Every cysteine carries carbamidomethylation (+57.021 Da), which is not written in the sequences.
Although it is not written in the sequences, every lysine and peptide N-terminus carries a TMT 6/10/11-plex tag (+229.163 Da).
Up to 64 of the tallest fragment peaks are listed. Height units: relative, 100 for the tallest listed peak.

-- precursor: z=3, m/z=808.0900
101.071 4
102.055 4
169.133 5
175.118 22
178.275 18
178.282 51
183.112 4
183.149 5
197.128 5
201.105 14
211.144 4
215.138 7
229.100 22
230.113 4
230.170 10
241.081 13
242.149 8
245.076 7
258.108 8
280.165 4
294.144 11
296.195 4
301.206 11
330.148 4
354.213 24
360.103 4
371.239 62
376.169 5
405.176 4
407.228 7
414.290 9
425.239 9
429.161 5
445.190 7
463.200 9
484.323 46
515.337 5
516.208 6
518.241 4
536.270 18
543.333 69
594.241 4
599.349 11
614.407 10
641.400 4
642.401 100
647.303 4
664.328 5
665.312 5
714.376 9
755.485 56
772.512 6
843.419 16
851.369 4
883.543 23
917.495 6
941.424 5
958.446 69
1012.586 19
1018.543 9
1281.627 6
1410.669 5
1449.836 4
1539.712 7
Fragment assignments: y1 (175.118), y3 (371.239), y4 (484.323), y5 (599.349), y6 (714.376), y7 (843.419), y8 (958.446), y9^2 (536.270), y11 (1281.627), y12 (1410.669), y13 (1539.712), b1 (301.206), b2 (414.290), b3 (543.333), b4 (642.401), b5 (755.485), b6 (883.543), b7 (1012.586), y3-17 (354.213), y8-17 (941.424), a3 (515.337), a4 (614.407), int. PV-28 (169.133), int. IP-28 (183.149), int. PV (197.128), int. IP (211.144), int. QE-28 (230.113), int. LQ (242.149), int. DE (245.076), int. QE (258.108), int. DED (360.103), int. DIPV (425.239), immonium Q (101.071), immonium E (102.055), cleaved tag (230.170)
Suggested sequence: ALEVLQEED[-18.0106]LIDEDDIPVR [80%]; or ALEVLQEE[-18.0106]DLIDEDDIPVR [5%]

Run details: Species in the dataset: Canis lupus familiaris and Angiostrongylus vasorum. Sample conditions: material: plasma (citrate); health: healthy; tmt channels: Angiostrongylus vasorum ESP-treated and PBS control, 5 dogs each; extract: post-polymer N-terminal peptides (TAILS). The peptides result from digestion with trypsin. Instrument: Orbitrap Fusion Lumos, HCD.